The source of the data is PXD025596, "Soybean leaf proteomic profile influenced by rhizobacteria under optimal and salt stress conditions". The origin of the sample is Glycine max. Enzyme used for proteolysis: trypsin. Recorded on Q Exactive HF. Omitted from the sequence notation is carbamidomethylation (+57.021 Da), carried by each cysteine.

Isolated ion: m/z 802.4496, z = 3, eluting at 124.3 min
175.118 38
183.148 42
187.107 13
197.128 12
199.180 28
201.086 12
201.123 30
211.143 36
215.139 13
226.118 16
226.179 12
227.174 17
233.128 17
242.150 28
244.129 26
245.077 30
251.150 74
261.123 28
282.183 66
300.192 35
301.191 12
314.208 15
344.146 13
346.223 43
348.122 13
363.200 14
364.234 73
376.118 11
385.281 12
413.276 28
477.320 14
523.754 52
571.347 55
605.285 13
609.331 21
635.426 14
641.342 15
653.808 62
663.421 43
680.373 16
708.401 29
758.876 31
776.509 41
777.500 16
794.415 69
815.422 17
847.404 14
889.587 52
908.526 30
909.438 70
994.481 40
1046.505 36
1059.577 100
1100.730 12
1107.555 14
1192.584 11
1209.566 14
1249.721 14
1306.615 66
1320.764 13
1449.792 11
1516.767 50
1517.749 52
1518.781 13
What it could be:
* VSLLLHLLPLPYHDNAFVTSR [0.99]
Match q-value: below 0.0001 | Source protein: Uncharacterized protein (LOC100500267, C6T172) | Location: 80-100 | Measured neutral mass: 2404.327 Da
Fragment matches:
175.118,y1
363.200,y3
609.331,y5
680.373,y6
794.415,y7
909.438,y8
1046.505,y9
523.754,y9(2+)
1209.566,y10
605.285,y10(2+)
1306.615,y11
653.808,y11(2+)
1516.767,y13
758.876,y13(2+)
815.422,y14(2+)
187.107,b2
300.192,b3
413.276,b4
663.421,b6
776.509,b7
889.587,b8
282.183,b3-H2O
385.281,a4
635.426,a6
183.148,int. LP-CO
199.180,int. LL-CO
201.123,int. SL
211.143,int. LP
227.174,int. LL
233.128,int. PY-CO
251.150,int. LH
261.123,int. PY
314.208,int. SLL
364.234,int. LLH
477.320,int. LLLH
Probable second peptide in the scan: AATMDEVLQEADIISLHPVLDK (3+, m/z 803.42): b3 244.129, y5 571.347, y6 708.401, y8 908.526, y11 1249.721, y13 1449.792